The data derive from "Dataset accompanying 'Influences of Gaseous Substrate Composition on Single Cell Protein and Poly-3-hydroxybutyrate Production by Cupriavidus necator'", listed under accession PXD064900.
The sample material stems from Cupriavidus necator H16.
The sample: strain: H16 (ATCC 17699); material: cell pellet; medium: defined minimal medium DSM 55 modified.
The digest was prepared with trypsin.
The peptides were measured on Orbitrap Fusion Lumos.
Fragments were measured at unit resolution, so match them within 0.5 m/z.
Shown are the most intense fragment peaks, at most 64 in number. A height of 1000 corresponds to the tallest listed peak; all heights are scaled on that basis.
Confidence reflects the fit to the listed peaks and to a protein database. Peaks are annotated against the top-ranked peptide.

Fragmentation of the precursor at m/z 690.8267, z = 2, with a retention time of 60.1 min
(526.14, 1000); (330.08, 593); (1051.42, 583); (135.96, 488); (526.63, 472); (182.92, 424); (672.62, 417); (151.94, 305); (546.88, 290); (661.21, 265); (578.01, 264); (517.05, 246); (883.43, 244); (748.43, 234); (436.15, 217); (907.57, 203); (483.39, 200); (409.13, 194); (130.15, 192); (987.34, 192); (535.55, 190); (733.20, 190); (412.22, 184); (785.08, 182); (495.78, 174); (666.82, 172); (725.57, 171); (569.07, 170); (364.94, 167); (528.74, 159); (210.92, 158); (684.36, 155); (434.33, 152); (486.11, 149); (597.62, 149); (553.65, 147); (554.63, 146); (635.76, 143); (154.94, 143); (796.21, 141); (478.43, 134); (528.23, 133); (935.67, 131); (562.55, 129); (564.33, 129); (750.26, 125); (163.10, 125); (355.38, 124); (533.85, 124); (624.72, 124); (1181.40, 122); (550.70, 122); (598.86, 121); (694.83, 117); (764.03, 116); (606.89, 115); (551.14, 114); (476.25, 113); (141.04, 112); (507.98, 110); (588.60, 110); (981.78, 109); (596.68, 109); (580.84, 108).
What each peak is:
mz,ion
436.15,y4
796.21,y8
883.43,y9
1051.42,y11
526.14,y11(2+)
330.08,b3
182.92,b2-18
409.13,b4-18
Best candidate: EAEPASAM(ox)AAAFAK 0.99
Molecular formula: C59H93N15O21S; Calculated monoisotopic mass: 1379.6391 Da; Error: -0.2 ppm; Matched intensity: 26%; Protein match: Transcriptional accessory protein (tex, Q0KBQ7); Precursor neutral mass: 1379.639 Da